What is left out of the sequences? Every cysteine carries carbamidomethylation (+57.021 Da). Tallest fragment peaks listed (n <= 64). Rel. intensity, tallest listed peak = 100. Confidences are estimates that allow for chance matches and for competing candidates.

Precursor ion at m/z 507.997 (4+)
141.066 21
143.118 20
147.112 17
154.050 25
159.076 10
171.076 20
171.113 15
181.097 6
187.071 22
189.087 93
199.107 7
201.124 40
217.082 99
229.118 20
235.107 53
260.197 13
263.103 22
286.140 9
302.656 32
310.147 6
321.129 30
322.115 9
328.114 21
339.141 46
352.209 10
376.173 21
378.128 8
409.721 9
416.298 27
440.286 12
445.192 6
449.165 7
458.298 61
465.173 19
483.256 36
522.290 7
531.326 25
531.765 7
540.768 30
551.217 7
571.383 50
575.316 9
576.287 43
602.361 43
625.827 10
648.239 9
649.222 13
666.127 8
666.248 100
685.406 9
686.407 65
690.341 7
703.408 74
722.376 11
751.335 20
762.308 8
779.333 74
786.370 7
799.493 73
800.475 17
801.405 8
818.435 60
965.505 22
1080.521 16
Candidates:
1. SNHPDDIVADFDTADRLK (confidence 99%)
Mods: none
Protein: Endophilin B2 (EmuJ_000060900, A0A087VXH4)
Order not fixed by the main ion series: S1-H3, P4-D5
Annotated peaks:
int(VA-CO): 143.118
y1: 147.112
int(AD-CO): 159.076
int(VA): 171.113
int(AD): 187.071
int(DI-CO): 201.124
int(DI): 229.118
int(DF-CO): 235.107
y2: 260.197
int(DF): 263.103
int(VAD): 286.140
b3-H2O: 321.129
b3-NH3: 322.115
int(PDD): 328.114
b3: 339.141
y6 2+: 352.209
int(DFD): 378.128
y7 2+: 409.721
y3: 416.298
int(ADFD): 449.165
int(HPDD): 465.173
y8 2+: 483.256
y4: 531.326
y9-H2O 2+: 531.765
y9 2+: 540.768
b5: 551.217
y10 2+: 576.287
y5: 602.361
y11 2+: 625.827
b6-H2O: 648.239
b6-NH3: 649.222
b6: 666.248
y6-H2O: 685.406
y6: 703.408
a7: 751.335
b7-NH3: 762.308
b7: 779.333
y7-NH3: 801.405
y7: 818.435
y8: 965.505
y9: 1080.521
Further peaks fit a co-eluting peptide: SEIDLPTLK (2+), giving b2 217.082, b4 445.192, y4 458.298, y5 571.383, y6 686.407, y7 799.493

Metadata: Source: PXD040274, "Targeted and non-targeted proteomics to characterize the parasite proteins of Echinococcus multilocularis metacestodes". The sample was obtained from Echinococcus multilocularis. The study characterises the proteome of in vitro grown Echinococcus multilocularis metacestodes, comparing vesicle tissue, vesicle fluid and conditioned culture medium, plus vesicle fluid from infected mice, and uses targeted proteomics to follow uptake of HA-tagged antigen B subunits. Sample conditions: material: metacestode vesicle tissue; method: nanoLC C18, Q Exactive, data-dependent label-free. Proteins were cut into peptides with trypsin. Peptides were fragmented with HCD.